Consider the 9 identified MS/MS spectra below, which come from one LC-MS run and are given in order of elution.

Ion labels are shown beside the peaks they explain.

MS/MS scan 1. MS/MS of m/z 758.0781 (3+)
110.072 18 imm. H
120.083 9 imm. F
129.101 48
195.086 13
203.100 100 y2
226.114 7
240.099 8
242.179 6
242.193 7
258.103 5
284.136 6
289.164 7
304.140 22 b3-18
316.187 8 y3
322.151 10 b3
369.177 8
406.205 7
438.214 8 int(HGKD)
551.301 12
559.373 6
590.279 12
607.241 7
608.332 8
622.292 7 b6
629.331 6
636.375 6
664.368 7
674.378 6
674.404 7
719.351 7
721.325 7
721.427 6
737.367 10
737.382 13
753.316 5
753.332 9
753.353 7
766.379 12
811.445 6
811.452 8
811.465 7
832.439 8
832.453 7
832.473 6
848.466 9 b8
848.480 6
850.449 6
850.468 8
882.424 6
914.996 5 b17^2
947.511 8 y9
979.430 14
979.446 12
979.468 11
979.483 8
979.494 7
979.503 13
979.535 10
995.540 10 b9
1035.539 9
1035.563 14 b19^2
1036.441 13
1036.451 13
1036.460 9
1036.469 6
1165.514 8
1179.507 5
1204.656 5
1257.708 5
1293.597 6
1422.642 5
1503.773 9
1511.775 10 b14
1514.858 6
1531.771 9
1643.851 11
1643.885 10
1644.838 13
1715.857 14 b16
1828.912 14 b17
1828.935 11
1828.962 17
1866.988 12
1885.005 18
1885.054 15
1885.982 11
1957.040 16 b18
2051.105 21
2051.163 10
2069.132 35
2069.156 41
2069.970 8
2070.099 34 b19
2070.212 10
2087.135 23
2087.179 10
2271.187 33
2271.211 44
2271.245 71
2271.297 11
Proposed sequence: SPHGKDLLFKDSADGFLKIPS
Conf.: 0.99
PTMs: none
Precursor error: +9.9 ppm
Backbone bonds with an ion: 10 of 20
Taxon: Bos taurus
Likely co-fragmented peptide: EPRAPWIEQEGPEYWDRN [z=3] - 289.164 y2 | 551.301 b5 | 737.382 b6 | 753.332 y5 | 850.468 b7 | 979.430 y7 | 979.503 b8 | 1036.451 y8

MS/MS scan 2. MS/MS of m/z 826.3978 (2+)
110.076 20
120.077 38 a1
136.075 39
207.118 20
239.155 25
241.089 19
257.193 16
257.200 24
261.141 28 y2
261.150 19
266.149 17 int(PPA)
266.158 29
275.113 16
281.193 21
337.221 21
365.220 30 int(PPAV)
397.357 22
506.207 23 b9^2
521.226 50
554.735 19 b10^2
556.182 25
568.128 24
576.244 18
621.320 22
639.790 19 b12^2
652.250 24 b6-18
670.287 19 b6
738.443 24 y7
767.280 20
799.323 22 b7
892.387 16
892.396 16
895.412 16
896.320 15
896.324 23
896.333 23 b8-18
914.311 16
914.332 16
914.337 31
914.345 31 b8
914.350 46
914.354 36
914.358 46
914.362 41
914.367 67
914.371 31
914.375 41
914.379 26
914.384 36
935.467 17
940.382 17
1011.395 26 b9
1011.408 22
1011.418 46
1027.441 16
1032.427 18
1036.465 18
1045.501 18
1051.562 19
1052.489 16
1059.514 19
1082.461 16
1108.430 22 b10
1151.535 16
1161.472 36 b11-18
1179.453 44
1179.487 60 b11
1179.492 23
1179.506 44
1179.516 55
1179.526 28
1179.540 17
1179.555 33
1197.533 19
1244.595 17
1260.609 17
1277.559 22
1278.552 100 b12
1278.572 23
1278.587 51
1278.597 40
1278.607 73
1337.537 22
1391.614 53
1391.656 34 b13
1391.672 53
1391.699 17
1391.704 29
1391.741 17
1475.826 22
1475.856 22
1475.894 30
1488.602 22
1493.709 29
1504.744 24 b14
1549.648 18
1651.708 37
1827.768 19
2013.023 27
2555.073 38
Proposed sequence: FPNHACEDPPAVLLE
Conf.: 0.99
PTMs: none
Precursor error: +6.0 ppm
Backbone bonds with an ion: 9 of 14
Taxon: Homo sapiens

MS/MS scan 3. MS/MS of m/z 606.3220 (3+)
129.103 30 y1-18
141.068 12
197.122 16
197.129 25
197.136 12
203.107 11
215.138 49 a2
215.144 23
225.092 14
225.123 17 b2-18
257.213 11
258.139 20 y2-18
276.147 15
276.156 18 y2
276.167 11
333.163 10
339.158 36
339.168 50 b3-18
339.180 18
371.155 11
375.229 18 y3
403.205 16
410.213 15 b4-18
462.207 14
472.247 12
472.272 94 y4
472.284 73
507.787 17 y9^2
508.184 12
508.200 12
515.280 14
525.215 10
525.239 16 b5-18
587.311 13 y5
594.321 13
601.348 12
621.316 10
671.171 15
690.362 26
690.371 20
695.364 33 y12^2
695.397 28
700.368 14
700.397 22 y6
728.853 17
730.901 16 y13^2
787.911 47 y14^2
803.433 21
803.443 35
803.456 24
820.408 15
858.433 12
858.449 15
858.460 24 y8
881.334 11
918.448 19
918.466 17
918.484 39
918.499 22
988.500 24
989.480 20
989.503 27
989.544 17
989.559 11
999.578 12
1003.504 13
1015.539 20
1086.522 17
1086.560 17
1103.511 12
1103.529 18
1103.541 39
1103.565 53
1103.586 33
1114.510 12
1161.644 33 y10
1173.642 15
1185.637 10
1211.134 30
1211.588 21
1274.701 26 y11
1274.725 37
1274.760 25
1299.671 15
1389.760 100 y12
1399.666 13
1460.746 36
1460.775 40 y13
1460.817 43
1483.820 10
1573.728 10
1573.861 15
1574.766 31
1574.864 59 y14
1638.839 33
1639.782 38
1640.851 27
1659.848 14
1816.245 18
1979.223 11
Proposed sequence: ELNADLFRGTLDPVEK
Conf.: 0.99
PTMs: none
Precursor error: +4.1 ppm
Backbone bonds with an ion: 12 of 15
Taxon: Homo sapiens

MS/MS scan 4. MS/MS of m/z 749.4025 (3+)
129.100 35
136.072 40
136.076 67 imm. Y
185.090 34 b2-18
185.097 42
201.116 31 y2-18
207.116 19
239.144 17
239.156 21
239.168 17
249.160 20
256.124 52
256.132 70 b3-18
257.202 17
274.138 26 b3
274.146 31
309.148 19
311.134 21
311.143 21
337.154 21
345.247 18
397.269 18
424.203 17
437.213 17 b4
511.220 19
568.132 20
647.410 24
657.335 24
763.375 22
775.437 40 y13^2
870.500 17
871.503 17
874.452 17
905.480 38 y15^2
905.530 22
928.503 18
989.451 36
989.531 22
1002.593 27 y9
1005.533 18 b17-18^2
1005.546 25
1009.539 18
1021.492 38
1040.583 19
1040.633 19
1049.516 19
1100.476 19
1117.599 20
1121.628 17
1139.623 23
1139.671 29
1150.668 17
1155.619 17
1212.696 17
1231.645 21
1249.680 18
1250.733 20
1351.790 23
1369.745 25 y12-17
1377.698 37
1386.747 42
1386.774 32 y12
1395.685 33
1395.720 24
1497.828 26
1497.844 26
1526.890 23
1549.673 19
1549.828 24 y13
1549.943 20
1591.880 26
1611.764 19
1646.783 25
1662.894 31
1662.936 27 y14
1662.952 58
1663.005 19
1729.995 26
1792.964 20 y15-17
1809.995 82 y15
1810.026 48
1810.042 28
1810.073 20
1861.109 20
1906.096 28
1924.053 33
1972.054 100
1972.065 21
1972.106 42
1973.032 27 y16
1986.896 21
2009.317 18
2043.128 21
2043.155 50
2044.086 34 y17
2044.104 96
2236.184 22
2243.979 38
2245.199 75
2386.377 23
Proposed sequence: TTAYFLYQQQGRLDKLTVT
Conf.: 0.90
PTMs: none
Precursor error: +5.1 ppm
Backbone bonds with an ion: 7 of 18
Taxon: Homo sapiens

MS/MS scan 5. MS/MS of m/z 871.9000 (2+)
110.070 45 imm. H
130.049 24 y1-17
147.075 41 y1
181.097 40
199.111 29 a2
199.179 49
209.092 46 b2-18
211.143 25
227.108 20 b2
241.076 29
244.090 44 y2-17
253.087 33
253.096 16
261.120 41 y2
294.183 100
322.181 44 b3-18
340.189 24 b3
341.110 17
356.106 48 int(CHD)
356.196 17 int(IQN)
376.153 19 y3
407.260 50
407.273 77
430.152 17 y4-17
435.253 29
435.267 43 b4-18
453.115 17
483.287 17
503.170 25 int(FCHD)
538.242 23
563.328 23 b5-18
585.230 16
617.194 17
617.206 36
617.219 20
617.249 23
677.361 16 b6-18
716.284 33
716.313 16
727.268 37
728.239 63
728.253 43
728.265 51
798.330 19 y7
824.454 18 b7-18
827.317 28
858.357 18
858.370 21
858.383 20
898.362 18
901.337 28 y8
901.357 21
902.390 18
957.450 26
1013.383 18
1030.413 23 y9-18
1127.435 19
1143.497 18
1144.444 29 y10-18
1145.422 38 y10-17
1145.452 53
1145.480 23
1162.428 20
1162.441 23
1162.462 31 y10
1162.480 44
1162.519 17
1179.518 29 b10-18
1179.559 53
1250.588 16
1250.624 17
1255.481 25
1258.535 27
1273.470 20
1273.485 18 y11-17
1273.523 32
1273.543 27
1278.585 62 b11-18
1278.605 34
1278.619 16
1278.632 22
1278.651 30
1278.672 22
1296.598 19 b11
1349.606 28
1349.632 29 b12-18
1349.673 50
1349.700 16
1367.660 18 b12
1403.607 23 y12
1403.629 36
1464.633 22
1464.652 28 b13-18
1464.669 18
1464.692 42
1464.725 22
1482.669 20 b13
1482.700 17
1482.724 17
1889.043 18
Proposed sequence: EPIIQNFCHDVADNQ
Conf.: 0.99
PTMs: none
Precursor error: +7.1 ppm
Backbone bonds with an ion: 9 of 14
Taxon: Homo sapiens

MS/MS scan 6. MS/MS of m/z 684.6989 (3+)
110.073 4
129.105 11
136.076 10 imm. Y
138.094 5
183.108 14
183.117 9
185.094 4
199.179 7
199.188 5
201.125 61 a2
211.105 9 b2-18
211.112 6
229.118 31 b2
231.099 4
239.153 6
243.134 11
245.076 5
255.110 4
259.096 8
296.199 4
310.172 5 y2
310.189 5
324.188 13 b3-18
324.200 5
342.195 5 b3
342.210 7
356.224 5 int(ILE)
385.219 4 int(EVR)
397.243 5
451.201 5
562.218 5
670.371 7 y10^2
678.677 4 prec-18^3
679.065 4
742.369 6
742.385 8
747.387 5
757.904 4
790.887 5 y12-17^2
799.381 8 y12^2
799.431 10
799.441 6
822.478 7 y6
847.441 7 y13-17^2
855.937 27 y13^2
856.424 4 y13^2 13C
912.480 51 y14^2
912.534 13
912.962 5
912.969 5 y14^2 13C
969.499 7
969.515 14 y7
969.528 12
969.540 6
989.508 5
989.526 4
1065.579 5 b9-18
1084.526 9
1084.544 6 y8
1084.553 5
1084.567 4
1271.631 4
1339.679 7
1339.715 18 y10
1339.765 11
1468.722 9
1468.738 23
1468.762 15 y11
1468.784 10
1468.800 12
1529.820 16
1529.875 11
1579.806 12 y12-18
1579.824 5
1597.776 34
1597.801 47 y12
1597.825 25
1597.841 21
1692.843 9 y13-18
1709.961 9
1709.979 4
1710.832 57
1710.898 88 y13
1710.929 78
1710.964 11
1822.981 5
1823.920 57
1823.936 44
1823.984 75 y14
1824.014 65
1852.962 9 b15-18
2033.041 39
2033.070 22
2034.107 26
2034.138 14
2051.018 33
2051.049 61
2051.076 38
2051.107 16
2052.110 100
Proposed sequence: EVILEEVRDFQLRDKY
Conf.: 0.99
PTMs: none
Precursor error: +3.0 ppm
Backbone bonds with an ion: 9 of 15
Taxon: Homo sapiens

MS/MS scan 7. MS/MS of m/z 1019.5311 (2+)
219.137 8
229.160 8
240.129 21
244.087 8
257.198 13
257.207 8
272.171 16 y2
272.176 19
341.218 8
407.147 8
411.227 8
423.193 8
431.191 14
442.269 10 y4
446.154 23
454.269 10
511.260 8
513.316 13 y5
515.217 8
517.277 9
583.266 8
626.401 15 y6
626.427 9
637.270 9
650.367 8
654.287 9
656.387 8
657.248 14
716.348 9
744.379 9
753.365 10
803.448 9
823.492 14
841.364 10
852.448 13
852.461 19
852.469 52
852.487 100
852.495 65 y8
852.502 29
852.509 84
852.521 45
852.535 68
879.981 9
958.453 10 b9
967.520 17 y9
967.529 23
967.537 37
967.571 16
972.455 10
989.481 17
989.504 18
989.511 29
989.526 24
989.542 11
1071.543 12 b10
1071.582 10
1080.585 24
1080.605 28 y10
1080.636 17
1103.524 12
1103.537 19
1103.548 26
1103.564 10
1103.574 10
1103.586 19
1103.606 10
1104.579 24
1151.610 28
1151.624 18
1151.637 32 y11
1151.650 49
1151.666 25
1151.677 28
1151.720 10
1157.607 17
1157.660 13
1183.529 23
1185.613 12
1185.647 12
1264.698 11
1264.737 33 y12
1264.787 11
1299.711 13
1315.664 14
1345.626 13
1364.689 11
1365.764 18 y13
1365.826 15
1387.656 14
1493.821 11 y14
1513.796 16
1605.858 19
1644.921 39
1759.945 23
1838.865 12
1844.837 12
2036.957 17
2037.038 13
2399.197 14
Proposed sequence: VDSQDQTLALDPELAGIPR
Conf.: 0.90
PTMs: none
Precursor error: +4.8 ppm
Backbone bonds with an ion: 11 of 18
Taxon: Homo sapiens

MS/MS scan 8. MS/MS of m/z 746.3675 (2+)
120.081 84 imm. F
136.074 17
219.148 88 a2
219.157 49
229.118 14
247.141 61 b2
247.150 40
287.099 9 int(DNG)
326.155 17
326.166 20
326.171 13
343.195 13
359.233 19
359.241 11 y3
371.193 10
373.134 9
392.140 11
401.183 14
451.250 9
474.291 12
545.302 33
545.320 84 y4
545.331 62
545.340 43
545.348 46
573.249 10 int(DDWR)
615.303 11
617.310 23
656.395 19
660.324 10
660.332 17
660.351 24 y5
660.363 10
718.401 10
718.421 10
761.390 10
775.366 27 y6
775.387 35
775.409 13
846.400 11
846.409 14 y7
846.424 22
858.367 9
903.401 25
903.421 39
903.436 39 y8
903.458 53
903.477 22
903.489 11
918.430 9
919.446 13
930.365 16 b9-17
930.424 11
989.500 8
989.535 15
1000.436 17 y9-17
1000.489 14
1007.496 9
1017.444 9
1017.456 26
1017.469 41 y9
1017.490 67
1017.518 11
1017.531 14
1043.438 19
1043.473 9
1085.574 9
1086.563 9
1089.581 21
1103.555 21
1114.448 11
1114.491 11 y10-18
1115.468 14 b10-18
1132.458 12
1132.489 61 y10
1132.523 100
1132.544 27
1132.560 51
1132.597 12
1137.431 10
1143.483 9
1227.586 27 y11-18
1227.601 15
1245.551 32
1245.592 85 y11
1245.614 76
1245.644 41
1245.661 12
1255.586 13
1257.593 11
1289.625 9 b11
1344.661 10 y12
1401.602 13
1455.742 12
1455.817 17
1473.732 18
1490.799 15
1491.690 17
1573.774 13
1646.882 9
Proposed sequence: FVIDNGADDWRIA
Conf.: 0.99
PTMs: none
Precursor error: +3.4 ppm
Backbone bonds with an ion: 11 of 12
Taxon: Homo sapiens

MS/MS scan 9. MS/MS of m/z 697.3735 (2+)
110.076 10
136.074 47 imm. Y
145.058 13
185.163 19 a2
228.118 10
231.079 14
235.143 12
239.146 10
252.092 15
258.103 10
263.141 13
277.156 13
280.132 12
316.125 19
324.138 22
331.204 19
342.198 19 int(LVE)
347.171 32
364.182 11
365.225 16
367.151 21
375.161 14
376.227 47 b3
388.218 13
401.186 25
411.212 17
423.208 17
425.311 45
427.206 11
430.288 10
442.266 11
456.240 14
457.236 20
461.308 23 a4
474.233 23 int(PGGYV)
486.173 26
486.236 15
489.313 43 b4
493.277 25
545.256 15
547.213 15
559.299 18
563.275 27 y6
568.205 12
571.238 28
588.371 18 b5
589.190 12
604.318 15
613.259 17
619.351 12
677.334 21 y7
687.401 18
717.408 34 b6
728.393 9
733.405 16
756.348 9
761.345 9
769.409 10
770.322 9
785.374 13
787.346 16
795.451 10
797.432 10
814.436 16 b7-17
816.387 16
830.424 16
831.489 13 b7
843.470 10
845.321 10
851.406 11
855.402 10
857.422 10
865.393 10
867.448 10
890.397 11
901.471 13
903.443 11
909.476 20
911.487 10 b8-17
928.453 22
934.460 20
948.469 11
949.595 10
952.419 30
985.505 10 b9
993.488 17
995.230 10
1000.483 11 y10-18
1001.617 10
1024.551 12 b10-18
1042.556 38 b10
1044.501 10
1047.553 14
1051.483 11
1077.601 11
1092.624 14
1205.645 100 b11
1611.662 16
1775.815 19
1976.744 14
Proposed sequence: LVYLVENPGGYVA
Conf.: 0.99
PTMs: none
Precursor error: +2.5 ppm
Backbone bonds with an ion: 8 of 12
Taxon: Homo sapiens

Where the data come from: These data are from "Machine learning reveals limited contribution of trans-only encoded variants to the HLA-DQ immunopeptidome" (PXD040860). Sample organism: Homo sapiens. Recorded for this sample: run type: fraction series; strain: IHW09063; material: HLA-homozygous B lymphoblastoid cells; medium: RPMI with 15% fetal bovine serum and sodium pyruvate; extract: HLA-DQ-bound peptides (SPVL3 antibody affinity eluate); fraction: RP-HPLC fraction 23. Sample preparation did not include digestion with a protease. MS instrument: TripleTOF 5600.